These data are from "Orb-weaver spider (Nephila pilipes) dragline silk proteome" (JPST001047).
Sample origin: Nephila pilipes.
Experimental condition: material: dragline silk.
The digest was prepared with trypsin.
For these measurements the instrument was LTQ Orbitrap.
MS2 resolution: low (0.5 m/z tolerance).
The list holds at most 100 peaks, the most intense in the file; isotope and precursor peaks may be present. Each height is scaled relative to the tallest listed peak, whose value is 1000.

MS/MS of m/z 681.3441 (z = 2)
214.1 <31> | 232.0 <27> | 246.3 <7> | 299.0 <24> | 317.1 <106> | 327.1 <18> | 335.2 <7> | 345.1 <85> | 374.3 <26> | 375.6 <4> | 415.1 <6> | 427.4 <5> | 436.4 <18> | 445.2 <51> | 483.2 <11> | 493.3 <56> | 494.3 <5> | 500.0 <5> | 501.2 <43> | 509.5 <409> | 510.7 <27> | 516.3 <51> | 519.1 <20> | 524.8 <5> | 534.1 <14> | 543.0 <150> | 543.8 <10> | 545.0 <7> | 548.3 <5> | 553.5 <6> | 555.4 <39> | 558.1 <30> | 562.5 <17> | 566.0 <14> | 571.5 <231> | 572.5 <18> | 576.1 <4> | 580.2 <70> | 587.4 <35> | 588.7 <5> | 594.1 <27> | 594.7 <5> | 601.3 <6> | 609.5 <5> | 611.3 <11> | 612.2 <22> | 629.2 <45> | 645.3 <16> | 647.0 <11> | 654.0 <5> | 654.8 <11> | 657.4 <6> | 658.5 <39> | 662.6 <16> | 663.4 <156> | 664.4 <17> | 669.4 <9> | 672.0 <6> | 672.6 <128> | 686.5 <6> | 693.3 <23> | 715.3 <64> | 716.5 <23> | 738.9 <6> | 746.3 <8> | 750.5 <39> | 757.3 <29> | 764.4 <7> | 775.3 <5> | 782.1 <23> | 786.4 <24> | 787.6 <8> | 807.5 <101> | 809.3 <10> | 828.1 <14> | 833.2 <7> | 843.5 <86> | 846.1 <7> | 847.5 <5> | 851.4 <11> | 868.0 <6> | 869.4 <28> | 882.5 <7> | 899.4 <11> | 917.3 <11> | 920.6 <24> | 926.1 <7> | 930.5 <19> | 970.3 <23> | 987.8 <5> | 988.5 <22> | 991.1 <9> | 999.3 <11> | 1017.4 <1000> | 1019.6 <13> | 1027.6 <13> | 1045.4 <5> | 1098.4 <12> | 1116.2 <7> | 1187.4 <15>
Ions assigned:
- 493.3: y4
- 580.2: y5 +S
- 693.3: y6 +L
- 750.5: y7 +G
- 807.5: y8 +G
- 920.6: y9 +L
- 1017.4: y10 +P
- 509.5: y10++
- 232.0: b3 +SSG
- 345.1: b4 +I
- 555.4: b6 +PL
- 612.2: b7 +G
- 869.4: b10 +GLS
- 214.1: b3-H2O
- 317.1: y2-H2O or a4
- 672.6: precursor-H2O++
- 494.3: y4 iso1
Candidate: SSGIPLGGLSGTC(cam)R (99%)
PTMs: carbamidomethylation on C13 | Calculated mass: 1360.6769 Da | Observed mass: 1360.674 Da | Residues whose order the peaks leave open: S1-G3, G11-R14